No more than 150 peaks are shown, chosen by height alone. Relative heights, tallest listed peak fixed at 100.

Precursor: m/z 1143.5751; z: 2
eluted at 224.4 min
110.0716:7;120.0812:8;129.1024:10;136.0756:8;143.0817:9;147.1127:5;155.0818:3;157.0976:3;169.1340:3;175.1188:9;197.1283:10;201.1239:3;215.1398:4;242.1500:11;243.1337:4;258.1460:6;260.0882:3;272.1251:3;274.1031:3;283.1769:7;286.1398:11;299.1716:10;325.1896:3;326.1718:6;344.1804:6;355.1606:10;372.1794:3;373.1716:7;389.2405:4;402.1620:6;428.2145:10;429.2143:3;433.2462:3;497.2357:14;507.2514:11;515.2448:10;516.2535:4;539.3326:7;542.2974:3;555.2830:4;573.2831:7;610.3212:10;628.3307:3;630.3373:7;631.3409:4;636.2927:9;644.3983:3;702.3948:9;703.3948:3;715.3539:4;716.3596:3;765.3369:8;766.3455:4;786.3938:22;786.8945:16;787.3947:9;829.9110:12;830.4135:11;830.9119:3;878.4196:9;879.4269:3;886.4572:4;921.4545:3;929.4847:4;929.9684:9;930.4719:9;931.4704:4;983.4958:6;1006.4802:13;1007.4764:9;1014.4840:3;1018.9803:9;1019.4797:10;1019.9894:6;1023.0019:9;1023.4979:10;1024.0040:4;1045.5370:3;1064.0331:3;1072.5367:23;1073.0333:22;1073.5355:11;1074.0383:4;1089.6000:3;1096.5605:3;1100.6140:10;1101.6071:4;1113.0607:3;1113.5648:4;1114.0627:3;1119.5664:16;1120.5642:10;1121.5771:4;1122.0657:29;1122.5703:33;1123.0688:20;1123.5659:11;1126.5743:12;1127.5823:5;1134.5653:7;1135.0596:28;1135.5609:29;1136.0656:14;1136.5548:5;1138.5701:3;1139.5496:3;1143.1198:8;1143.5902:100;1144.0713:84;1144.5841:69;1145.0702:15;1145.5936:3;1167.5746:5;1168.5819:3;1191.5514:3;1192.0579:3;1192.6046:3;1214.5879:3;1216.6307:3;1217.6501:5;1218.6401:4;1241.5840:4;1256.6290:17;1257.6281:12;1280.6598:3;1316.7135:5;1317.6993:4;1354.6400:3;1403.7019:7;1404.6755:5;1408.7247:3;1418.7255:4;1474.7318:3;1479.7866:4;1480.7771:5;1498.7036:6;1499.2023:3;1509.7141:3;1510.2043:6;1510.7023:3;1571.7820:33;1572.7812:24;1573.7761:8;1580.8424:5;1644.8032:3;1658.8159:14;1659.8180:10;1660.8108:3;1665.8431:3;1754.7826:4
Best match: [+43.0058]-VVGESLSPAFHLQLEESTGSR
Posterior probability: 0.99
Elemental formula: C98H156N28O35; Precursor mass error: +3.0 ppm; Species: Homo sapiens; Neutral mass: 2285.136 Da
Peak assignments: y1+ at 175.1188; y5+ at 507.2514; y6+ at 636.2927; y7+ at 765.3369; y8+ at 878.4196; y9+ at 1006.4802; y10+ at 1119.5664; y11+ at 1256.6290; y12+ at 1403.7019; y13+ at 1474.7318; y14+ at 1571.7820; y14++ at 786.3938; y15+ at 1658.8159; y15++ at 829.9110; y16++ at 886.4572; y17++ at 929.9684; y19++ at 1023.0019; y20++ at 1072.5367; b1+ at 143.0817; b2+ at 242.1500; b3+ at 299.1716; b4+ at 428.2145; b5+ at 515.2448; b6+ at 628.3307; b11+ at 1167.5746; b12+ at 1280.6598; b13+ at 1408.7247; y17-NH3++ at 921.4545; y19-NH3++ at 1014.4840; b5-H2O+ at 497.2357; b6-H2O+ at 610.3212; parent-H2O++ at 1134.5653; parent-NH3++ at 1135.0596; int(VG-CO) at 129.1024; int(VG) at 157.0976; int(SL) at 201.1239; int(LE-CO) at 215.1398; int(LE) at 243.1337; int(GES) at 274.1031; int(VGE) at 286.1398; int(LEE) at 372.1794; int(VGES) at 373.1716; Imm-H at 110.0716; Imm-F at 120.0812; b4+ M+1 at 429.2143; y7+ M+1 at 766.3455; y14++ M+1 at 786.8945; y14++ M+2 at 787.3947; y15++ M+1 at 830.4135; y15++ M+2 at 830.9119; y8+ M+1 at 879.4269; y17++ M+1 at 930.4719; y9+ M+1 at 1007.4764; y19++ M+1 at 1023.4979; y19++ M+2 at 1024.0040; y20++ M+1 at 1073.0333; y20++ M+2 at 1073.5355; y20++ M+3 at 1074.0383; y10+ M+1 at 1120.5642; y10+ M+2 at 1121.5771; parent-NH3++ M+1 at 1135.5609; parent-NH3++ M+2 at 1136.0656; b11+ M+1 at 1168.5819; y11+ M+1 at 1257.6281; y14+ M+1 at 1572.7812; y14+ M+2 at 1573.7761; y15+ M+1 at 1659.8180; y15+ M+2 at 1660.8108

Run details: Sample species: Homo sapiens. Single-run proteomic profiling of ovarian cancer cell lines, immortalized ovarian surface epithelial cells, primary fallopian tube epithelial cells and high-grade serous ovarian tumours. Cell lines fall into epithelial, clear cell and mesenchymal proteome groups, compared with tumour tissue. The digestion used trypsin. Frag. method: HCD.